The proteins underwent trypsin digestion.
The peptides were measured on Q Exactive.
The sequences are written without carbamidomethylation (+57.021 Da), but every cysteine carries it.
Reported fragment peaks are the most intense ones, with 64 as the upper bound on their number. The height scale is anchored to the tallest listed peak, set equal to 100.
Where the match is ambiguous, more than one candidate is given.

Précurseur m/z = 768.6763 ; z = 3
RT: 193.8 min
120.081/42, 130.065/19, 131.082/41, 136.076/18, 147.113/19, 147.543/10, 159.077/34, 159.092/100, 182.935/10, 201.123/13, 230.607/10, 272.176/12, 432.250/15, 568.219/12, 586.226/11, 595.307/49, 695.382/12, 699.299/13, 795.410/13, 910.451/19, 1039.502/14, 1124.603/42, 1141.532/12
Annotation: [(147.113, "y1"), (432.250, "y4"), (595.307, "y5"), (795.410, "y7"), (910.451, "y8"), (1039.502, "y9"), (159.077, "b2"), (586.226, "b6-H2O"), (699.299, "b7-H2O"), (131.082, "a2"), (201.123, "int. TV"), (136.076, "immonium Y"), (159.092, "immonium W")]
First choice: SADGSWLWCTTEDTVYDAVK (confidence 0.90)
Chemical formula: C101H146N24O36S; Monoisotopic mass: 2303.0052 Da; Bonds covered: 7 of 19; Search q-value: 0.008; Precursor neutral mass: 2303.007 Da; Residues whose order the peaks leave open: S1-A2, D3-T11, T14-V15, D17-V19